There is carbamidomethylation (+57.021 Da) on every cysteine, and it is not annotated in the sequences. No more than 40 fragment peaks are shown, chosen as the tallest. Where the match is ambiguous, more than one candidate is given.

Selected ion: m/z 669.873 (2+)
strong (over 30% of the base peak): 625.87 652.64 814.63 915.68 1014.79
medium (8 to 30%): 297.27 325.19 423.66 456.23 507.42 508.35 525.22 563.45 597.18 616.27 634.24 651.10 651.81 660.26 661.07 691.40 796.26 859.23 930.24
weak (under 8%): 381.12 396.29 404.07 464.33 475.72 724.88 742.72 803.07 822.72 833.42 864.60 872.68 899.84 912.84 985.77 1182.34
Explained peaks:
814.63	y7
1014.79	y9
915.68	y8
297.27	a3
525.22	b5
325.19	b3
507.42	b5-H2O
396.29	a4
864.60	b8
First choice: (+26)-QGIVTPIEAQTR
P(correct): 35%
Measured neutral mass: 1337.731 Da

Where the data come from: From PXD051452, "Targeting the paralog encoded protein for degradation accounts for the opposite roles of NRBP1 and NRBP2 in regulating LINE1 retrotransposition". Species sampled: Homo sapiens. The proteins underwent trypsin digestion. MS2 resolution: low (0.5 m/z tolerance).